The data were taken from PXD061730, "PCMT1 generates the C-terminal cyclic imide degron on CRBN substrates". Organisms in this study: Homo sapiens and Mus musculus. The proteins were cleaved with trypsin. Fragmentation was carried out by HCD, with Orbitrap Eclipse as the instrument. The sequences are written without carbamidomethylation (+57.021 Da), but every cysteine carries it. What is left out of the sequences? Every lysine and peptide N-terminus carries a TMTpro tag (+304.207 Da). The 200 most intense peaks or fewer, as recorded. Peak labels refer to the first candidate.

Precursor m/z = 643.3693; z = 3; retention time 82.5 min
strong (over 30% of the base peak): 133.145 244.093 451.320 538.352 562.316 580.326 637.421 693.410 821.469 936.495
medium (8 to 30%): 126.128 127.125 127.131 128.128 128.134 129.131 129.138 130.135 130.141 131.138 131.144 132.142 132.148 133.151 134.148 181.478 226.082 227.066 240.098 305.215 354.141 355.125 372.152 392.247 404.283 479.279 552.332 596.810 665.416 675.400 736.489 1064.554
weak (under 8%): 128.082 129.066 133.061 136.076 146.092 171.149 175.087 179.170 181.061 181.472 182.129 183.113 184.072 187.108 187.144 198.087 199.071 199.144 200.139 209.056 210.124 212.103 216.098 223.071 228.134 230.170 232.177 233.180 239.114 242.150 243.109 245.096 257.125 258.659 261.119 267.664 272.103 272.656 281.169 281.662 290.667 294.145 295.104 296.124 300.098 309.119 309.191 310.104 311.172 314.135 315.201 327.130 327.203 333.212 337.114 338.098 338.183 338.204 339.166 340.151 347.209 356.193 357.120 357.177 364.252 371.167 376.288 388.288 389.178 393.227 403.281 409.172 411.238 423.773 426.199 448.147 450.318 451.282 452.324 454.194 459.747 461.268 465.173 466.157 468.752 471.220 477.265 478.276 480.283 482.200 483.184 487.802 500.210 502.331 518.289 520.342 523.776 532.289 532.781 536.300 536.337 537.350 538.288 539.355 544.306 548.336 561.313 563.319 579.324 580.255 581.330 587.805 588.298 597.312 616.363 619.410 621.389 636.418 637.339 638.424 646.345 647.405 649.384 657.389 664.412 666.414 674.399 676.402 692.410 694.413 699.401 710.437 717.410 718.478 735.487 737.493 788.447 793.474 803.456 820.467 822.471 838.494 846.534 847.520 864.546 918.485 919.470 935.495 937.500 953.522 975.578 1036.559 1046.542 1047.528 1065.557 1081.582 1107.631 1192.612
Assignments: [(451.320, "y1 +K"), (538.352, "y2 +S"), (637.421, "y3 +V"), (736.489, "y4 +V"), (864.546, "y5 +Q"), (1107.631, "y7 +DQ"), (392.247, "b1 +S"), (479.279, "b2 +S"), (580.326, "b3 +T"), (693.410, "b4 +I"), (821.469, "b5 +Q"), (936.495, "b6 +D"), (1064.554, "b7 +Q"), (1192.612, "b8 +Q"), (520.342, "y2-H2O"), (619.410, "y3-H2O"), (718.478, "y4-H2O"), (846.534, "y5-H2O"), (847.520, "y5-NH3"), (423.773, "y5-H2O^2+"), (975.578, "y6-NH3"), (487.802, "y6-H2O^2+"), (461.268, "b2-H2O"), (562.316, "b3-H2O"), (675.400, "b4-H2O"), (803.456, "b5-H2O"), (918.485, "b6-H2O"), (919.470, "b6-NH3"), (1046.542, "b7-H2O"), (1047.528, "b7-NH3"), (364.252, "a1"), (451.282, "a2"), (552.332, "a3"), (665.416, "a4"), (793.474, "a5"), (1036.559, "a7"), (171.149, "internal VV-CO"), (187.108, "internal VS"), (199.144, "internal VV"), (200.139, "internal QV-CO"), (216.098, "internal QD-CO"), (228.134, "internal QV"), (242.150, "internal IQ"), (244.093, "internal QD"), (257.125, "internal QQ"), (327.203, "internal QVV"), (356.193, "internal QQV"), (357.177, "internal IQD"), (372.152, "internal QDQ"), (471.220, "internal DQQV"), (500.210, "internal QDQQ"), (305.215, "cleaved tag"), (126.128, "reporter ion"), (127.125, "reporter ion"), (127.131, "reporter ion"), (128.128, "reporter ion"), (128.134, "reporter ion"), (129.131, "reporter ion"), (129.138, "reporter ion"), (130.135, "reporter ion"), (130.141, "reporter ion"), (131.138, "reporter ion"), (131.144, "reporter ion"), (132.142, "reporter ion"), (132.148, "reporter ion"), (133.145, "reporter ion"), (133.151, "reporter ion"), (134.148, "reporter ion"), (245.096, "internal QD iso1"), (452.324, "y1 iso1"), (480.283, "b2 iso1"), (539.355, "y2 iso1"), (563.319, "b3-H2O iso1"), (581.330, "b3 iso1"), (638.424, "y3 iso1"), (666.414, "a4 iso1"), (676.402, "b4-H2O iso1"), (694.413, "b4 iso1"), (737.493, "y4 iso1"), (822.471, "b5 iso1"), (937.500, "b6 iso1"), (1065.557, "b7 iso1")]
Assignment: SSTIQDQQVVSK (prob. 0.99)
Theoretical neutral mass: 1927.0872 Da; Backbone bonds with an ion: 11 of 11; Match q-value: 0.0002; Measured neutral mass: 1927.086 Da